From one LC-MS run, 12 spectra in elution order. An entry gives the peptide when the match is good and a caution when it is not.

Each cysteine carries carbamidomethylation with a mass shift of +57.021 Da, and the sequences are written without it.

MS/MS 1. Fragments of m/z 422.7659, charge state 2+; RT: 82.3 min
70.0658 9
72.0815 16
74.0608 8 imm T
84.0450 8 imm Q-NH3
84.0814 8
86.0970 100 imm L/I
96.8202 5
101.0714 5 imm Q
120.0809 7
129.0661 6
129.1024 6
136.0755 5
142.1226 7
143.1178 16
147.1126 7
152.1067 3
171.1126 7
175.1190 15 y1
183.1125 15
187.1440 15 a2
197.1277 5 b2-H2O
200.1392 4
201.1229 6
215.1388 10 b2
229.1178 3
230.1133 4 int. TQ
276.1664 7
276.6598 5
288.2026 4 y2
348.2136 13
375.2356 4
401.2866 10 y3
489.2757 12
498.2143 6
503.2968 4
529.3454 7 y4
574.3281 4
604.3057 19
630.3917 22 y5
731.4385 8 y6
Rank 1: LTTQLIR - 99%

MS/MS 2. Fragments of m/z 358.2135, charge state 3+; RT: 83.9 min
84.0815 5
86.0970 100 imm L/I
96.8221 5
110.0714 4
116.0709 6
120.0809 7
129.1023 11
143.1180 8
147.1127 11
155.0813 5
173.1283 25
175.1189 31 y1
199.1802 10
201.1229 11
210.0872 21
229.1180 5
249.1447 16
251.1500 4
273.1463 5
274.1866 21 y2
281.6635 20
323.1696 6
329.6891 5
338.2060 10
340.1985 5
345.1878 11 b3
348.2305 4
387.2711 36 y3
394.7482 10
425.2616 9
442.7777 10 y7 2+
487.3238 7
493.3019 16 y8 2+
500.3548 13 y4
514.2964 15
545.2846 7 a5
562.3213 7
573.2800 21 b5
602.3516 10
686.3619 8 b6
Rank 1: STRPMLLVR - 99%

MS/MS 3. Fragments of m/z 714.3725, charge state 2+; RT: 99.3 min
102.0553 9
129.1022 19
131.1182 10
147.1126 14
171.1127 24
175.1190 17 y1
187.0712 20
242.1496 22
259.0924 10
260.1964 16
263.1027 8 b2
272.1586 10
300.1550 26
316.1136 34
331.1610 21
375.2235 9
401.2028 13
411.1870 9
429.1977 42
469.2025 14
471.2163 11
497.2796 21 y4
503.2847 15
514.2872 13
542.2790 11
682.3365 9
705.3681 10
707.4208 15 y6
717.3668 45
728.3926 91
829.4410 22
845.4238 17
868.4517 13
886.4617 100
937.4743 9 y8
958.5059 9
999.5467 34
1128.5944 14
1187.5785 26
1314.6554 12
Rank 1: DFVKDDPIPPQR via the M+1 peak - 80%

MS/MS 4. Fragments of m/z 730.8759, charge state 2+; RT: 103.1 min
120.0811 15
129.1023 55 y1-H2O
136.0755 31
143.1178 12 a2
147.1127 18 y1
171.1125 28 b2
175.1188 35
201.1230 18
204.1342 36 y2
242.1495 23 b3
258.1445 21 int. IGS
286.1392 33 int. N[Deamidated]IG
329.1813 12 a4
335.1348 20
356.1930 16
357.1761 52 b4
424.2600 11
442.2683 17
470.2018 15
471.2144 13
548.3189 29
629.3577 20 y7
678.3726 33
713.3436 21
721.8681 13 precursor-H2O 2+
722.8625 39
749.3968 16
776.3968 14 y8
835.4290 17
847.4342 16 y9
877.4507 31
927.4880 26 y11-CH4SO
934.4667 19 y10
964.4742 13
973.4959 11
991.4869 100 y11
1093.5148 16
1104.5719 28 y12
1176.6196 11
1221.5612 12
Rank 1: LGAN[Deamidated]IGSAM[Oxidation]GPTGLGK - 95%

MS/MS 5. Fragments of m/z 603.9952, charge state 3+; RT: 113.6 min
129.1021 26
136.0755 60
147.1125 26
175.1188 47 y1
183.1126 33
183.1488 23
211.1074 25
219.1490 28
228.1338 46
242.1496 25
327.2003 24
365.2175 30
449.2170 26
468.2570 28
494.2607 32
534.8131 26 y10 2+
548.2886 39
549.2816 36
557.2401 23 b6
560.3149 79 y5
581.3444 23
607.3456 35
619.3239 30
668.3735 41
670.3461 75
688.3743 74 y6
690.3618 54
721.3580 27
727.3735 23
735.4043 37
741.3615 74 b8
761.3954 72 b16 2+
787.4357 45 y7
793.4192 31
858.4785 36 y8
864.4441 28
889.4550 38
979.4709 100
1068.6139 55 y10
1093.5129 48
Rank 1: GRDGGNLAPLAVQGQSLR via the M+1 peak - 90%

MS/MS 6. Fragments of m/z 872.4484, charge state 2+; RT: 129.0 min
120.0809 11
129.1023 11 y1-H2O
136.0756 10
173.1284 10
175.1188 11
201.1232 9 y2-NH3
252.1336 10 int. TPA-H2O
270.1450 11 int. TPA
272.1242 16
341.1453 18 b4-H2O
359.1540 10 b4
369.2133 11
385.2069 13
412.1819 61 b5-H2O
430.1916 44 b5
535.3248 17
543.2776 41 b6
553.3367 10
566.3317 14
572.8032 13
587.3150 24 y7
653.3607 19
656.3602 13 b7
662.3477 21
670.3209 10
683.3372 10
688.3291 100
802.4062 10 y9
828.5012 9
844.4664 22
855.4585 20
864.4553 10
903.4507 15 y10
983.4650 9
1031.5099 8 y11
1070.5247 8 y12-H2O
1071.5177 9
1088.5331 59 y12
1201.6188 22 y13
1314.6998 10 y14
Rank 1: [Formyl]-SAATALIGQTNTPASGGAK - 15%; else S[Formyl]AATALIGQTNTPASGGAK - 15%; else SAAT[Formyl]ALIGQTNTPASGGAK - 10%
Too few site-determining ions to place the modification firmly.

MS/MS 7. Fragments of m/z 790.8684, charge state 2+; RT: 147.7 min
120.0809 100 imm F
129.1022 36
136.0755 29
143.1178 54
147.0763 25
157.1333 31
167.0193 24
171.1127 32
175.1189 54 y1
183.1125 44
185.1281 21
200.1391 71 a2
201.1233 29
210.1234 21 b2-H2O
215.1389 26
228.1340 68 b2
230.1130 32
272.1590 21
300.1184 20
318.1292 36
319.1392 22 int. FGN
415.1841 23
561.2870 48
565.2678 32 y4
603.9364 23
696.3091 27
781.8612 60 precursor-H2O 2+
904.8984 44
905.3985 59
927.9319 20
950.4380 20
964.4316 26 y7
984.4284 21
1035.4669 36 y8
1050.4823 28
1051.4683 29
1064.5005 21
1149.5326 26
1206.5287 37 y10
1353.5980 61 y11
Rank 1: QVFGNAH[Oxidation]VM[Oxidation]NFER - 70%

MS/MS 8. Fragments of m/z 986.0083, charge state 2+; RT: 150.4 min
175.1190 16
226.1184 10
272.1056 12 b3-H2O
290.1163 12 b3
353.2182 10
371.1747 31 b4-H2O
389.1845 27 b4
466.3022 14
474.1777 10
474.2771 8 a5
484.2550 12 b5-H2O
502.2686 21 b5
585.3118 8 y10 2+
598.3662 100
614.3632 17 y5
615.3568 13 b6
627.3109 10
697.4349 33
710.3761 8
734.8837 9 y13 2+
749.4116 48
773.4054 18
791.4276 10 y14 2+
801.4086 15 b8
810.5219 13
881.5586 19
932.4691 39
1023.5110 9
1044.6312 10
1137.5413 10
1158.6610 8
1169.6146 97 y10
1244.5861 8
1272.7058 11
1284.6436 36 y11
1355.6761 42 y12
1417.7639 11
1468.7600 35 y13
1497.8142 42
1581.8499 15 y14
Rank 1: AMSVILADPETLDRPVDK via the M+1 peak - 90%

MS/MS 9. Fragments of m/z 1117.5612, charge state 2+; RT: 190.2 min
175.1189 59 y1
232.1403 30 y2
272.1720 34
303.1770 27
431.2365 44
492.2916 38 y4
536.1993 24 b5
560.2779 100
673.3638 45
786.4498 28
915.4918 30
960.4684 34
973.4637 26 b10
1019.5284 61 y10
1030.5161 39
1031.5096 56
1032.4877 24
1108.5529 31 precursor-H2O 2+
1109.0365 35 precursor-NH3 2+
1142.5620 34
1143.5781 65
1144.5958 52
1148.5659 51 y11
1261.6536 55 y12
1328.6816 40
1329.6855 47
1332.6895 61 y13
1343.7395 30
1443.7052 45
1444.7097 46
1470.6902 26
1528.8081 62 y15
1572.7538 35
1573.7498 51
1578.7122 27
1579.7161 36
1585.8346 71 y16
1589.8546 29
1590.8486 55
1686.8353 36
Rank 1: LGM[Dioxidation]SDLGPVALEGGGQEVFLGR - 85%

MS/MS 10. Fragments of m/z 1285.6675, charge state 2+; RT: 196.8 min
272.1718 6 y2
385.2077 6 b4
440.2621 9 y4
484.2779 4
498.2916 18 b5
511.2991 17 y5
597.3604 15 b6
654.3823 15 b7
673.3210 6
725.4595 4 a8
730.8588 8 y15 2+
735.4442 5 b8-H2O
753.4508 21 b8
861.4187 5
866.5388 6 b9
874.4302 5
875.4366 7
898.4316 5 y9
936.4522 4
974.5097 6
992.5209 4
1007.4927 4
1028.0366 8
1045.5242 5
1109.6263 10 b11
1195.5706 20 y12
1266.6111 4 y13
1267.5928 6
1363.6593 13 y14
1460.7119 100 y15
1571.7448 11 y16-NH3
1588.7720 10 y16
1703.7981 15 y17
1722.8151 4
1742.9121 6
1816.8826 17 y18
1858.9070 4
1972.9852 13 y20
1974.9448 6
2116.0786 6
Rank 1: GVDLLVGVLDQPPAPAESNADAPAPR via the M+1 peak - 99%

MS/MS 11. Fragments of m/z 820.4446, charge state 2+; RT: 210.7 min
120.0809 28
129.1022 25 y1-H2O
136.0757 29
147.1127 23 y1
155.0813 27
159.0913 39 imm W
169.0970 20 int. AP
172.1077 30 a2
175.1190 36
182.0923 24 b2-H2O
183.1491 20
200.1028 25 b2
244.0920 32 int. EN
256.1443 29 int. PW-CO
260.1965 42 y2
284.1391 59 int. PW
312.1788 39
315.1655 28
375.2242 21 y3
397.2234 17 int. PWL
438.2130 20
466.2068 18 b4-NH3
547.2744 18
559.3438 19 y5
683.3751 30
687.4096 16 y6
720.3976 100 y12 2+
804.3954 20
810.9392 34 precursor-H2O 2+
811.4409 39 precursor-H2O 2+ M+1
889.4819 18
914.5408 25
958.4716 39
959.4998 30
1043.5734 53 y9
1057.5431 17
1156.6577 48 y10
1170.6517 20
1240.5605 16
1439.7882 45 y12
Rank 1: QAPWLENLQALDLK via the M+1 peak - 99%

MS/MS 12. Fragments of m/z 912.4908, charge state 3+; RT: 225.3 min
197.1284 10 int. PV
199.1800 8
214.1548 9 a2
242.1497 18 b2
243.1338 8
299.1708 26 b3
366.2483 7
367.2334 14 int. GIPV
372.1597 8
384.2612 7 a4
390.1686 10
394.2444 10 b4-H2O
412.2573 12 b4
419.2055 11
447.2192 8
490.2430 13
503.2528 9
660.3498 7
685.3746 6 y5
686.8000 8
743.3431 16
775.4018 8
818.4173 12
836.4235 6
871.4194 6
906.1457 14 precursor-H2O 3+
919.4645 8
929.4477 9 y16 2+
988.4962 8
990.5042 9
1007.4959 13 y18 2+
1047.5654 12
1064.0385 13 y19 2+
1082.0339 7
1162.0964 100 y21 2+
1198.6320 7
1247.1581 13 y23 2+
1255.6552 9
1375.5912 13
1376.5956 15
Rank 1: QLGIPVLGVAENMSAFIPPDRPEQR via the M+1 peak - 90%

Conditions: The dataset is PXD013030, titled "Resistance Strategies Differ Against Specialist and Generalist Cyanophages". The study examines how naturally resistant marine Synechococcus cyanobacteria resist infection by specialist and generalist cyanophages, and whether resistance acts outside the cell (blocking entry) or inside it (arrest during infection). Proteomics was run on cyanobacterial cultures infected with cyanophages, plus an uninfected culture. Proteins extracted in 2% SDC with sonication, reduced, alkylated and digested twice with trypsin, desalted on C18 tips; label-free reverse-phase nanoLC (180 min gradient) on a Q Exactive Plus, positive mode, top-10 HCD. The sample: organism: Synechococcus; treatment: cyanophage infection. The enzyme used for digestion was trypsin. Note that fragmentation was by HCD.